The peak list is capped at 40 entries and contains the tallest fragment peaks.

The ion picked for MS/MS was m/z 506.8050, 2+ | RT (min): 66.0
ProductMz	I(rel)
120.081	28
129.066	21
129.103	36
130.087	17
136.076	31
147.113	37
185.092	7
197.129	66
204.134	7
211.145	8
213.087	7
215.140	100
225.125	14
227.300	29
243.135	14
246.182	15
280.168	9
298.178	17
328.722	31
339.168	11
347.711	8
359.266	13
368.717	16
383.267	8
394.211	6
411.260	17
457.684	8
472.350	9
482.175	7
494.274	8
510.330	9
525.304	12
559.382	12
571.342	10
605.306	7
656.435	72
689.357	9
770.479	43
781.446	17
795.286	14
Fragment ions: {"y1-H2O": 129.103, "y1-NH3": 130.087, "y1": 147.113, "internal PS": 185.092, "a2": 215.140, "b2-H2O": 225.125, "b2": 243.135, "y2": 246.182, "internal PSL-H2O": 280.168, "internal PSL": 298.178, "y6++": 328.722, "b3-H2O": 339.168, "y3": 359.266, "internal PSLL": 411.260, "y4": 472.350, "internal PSLLV": 510.330, "y5": 559.382, "y6": 656.435, "y7": 770.479}
Matches:
#1 EINPSLLVK | near certain, 99%
PTMs: none | Chemical formula: C46H81N11O14 | Theoretical neutral mass: 1011.5964 Da | Intensity explained: 60% | Backbone bonds with an ion: 7 of 8 | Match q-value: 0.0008 | Stretches of unproven order: E1-I2

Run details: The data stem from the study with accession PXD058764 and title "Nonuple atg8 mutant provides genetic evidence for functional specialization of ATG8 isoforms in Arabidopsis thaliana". Sample origin: Arabidopsis thaliana. The sample: strain: Col-0; material: seedlings, 7-day-old; extract: streptavidin pull-down of biotinylated proteins, on-bead trypsin digest. The protease here was trypsin. Acquisition: HCD on Orbitrap Exploris 480.